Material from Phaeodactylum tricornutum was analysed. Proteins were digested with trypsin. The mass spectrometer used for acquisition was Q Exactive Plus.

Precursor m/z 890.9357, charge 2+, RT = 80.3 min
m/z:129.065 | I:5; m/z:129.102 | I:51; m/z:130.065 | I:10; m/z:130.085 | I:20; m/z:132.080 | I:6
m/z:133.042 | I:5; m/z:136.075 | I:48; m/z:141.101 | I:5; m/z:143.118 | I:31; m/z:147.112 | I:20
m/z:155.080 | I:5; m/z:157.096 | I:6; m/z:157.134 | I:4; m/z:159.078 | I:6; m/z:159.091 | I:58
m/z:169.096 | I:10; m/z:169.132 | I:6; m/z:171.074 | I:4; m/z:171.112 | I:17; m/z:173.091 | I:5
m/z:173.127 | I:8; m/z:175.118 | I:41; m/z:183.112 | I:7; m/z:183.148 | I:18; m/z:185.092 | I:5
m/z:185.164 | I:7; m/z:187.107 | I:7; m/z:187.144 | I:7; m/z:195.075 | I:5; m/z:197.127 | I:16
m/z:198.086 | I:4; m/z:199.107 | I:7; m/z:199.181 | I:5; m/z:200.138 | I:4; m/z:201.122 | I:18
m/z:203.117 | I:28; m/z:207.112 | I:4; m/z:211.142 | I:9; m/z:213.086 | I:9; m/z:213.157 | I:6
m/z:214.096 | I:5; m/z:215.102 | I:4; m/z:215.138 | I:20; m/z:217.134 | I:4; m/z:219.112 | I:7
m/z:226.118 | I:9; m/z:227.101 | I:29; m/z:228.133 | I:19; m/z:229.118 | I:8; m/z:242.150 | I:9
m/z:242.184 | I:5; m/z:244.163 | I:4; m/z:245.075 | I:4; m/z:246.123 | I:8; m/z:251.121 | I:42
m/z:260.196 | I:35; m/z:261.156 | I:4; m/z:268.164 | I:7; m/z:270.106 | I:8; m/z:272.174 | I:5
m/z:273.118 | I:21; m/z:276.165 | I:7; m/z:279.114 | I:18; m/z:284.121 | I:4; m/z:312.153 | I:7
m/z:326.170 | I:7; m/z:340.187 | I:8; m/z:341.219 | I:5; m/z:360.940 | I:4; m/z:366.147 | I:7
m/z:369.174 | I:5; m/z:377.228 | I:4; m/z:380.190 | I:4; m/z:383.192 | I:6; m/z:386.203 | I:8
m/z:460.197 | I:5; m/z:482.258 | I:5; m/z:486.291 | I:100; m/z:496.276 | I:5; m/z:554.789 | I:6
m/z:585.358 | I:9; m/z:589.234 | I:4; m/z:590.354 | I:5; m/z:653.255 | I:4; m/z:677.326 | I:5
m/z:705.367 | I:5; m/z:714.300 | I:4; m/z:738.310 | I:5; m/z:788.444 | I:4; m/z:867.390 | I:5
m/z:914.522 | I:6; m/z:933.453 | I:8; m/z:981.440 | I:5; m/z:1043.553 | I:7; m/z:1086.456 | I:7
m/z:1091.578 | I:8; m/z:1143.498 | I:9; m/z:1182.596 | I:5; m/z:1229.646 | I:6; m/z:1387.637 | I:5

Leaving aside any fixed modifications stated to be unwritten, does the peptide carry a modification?
The answer is no.

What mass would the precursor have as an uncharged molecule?
1779.857 Da [(m/z − 1.00728) × 2].

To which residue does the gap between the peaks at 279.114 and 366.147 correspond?
Peak-to-peak difference 87.033; matches serine (S), residue mass 87.032.

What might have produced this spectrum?
1) FMSWWEDTLVPEIK (99%)

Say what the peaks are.
- 129.102: y1-H2O
- 130.085: y1-NH3
- 147.112: y1
- 159.091: imm. W
- 242.184: y2-H2O
- 251.121: a2
- 260.196: y2
- 279.114: b2
- 326.170: VPE internal
- 340.187: PEI internal
- 366.147: b3
- 460.197: SWW internal
- 486.291: y4
- 585.358: y5
- 738.310: b5
- 914.522: y8
- 1043.553: y9
- 1229.646: y10

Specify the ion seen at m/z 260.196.
It is y2 at m/z 260.196: the last 2 residues (IK), charge 1+.

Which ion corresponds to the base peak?
Peak at m/z 486.291, assigned y4: the last 4 residues (PEIK), charge 1+.